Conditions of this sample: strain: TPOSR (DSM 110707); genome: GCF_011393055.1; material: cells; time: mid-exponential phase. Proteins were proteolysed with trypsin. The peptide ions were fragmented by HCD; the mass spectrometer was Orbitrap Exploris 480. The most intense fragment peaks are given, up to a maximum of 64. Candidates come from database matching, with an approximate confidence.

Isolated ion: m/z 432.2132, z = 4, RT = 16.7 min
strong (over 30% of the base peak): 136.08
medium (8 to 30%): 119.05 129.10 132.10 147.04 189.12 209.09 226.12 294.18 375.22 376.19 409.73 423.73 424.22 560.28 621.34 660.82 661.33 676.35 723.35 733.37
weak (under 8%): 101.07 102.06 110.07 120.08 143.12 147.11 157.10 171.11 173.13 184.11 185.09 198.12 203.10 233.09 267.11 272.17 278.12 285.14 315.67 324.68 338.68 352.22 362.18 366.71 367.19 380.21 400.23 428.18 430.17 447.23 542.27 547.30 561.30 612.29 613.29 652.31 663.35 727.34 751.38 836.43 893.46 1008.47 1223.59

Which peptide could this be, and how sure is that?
{"YNKPSQDGLYEHFK": "99%"}

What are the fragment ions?
imm Q 101.07, imm E 102.06, imm H 110.07, imm F 120.08, y1-H2O 129.10, imm Y 136.08, y1 147.11, b2 278.12, y2 294.18, y5(2+) 362.18, PSQD internal 428.18, YEH internal 430.17, y7(2+) 447.23, y4-H2O 542.27, y4 560.28, y10(2+) 612.29, y11-NH3(2+) 652.31, y11(2+) 660.82, y5 723.35, y6 836.43, y7 893.46, y8 1008.47, y10 1223.59